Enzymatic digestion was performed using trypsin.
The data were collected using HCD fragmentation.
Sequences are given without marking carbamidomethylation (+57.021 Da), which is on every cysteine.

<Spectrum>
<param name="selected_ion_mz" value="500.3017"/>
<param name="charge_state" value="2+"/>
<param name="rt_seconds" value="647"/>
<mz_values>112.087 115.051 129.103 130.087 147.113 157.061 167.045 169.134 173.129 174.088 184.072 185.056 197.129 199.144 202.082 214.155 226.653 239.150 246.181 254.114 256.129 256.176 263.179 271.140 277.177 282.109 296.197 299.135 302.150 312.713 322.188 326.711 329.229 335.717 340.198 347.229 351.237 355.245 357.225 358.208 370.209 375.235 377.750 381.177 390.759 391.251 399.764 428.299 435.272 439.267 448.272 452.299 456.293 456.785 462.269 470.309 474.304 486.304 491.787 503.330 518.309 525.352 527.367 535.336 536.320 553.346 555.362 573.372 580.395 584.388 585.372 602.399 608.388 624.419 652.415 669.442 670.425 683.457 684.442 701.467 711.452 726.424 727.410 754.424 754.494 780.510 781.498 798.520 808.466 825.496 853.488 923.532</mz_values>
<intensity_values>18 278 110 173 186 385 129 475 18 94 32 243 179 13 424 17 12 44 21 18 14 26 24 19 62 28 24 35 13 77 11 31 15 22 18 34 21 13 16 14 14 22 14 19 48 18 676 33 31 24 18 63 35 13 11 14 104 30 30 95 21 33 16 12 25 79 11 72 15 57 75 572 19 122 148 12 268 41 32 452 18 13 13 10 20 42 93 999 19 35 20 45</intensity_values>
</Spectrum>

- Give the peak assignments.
  112.09 [immonium R-17]; 129.10 [y1-18]; 130.09 [y1-17]; 147.11 [y1]; 169.13 [int(PV-28)]; 174.09 [a2]; 184.07 [b2-18]; 185.06 [b2-17]; 197.13 [int(PV)]; 199.14 [int(VV)]; 202.08 [b2]; 246.18 [y2]; 256.18 [int(VR)]; 271.14 [a3]; 282.11 [b3-17]; 296.20 [int(PVV)]; 299.14 [b3]; 347.23 [y3]; 351.24 [y6^2]; 355.25 [int(VVR)]; 357.23 [int(VRT)]; 381.18 [b4-17]; 390.76 [y7-18^2]; 391.25 [y7-17^2]; 399.76 [y7^2]; 448.27 [y8-17^2]; 452.30 [int(PVVR)]; 456.29 [int(VVRT)]; 456.79 [y8^2]; 486.30 [y4-17]; 491.79 [prec-17^2]; 503.33 [y4]; 553.35 [int(PVVRT)]; 584.39 [y5-18]; 585.37 [y5-17]; 602.40 [y5]; 652.42 [int(PVVRTV)]; 683.46 [y6-18]; 684.44 [y6-17]; 701.47 [y6]; 726.42 [a7]; 754.42 [b7]; 780.51 [y7-18]; 781.50 [y7-17]; 798.52 [y7]; 825.50 [a8]; 853.49 [b8]

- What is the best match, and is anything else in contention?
  - SNPVVRTVK | almost certain